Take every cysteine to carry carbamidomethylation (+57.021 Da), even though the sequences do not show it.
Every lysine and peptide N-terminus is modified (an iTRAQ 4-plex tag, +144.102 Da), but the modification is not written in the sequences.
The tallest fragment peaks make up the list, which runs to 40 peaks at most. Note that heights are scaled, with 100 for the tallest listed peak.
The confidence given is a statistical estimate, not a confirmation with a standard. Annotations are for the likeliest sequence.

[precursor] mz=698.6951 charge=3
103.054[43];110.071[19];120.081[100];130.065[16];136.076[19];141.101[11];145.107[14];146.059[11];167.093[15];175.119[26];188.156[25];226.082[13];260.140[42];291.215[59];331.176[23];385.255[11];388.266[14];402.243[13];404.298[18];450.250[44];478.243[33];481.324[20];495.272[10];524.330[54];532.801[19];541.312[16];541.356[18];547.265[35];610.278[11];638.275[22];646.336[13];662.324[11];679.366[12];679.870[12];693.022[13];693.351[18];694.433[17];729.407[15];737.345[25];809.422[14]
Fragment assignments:
- y1, 175.12
- y4, 541.36
- y9(2+), 541.31
- y11(2+), 679.37
- b1, 260.14
- b2, 331.18
- b3, 478.24
- b4, 638.28
- b5, 737.35
- y4-NH3, 524.33
- y6-NH3, 694.43
- y9-NH3(2+), 532.80
- a3, 450.25
- a4, 610.28
- precursor-NH3(3+), 693.02
- immonium F, 120.08
- y11(2+) 13C, 679.87
- precursor-NH3(3+) 13C, 693.35
Best hit: DAFCVFEQNQGLPLRR (prob. 0.99)
PTMs: only the fixed ones
Formula: C89[13C]3H144N27[15N]O26S
Calculated mass: 2093.0598 Da
Error: +1.7 ppm
Cleavages seen: 8 of 15
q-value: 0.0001
Protein: Amine oxidase [copper-containing] 3 (AOC3, Q16853)
Position in protein: 427-442
Taxon: Homo sapiens
Measured neutral mass: 2093.063 Da

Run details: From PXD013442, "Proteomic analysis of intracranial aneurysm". The specimen is from Homo sapiens. Experimental condition: material: brain vessel tissue; groups in itraq mix: control and three intracranial aneurysm subgroups (pooled). Protease used: trypsin. Spectra were acquired by HCD fragmentation; the instrument was LTQ Orbitrap.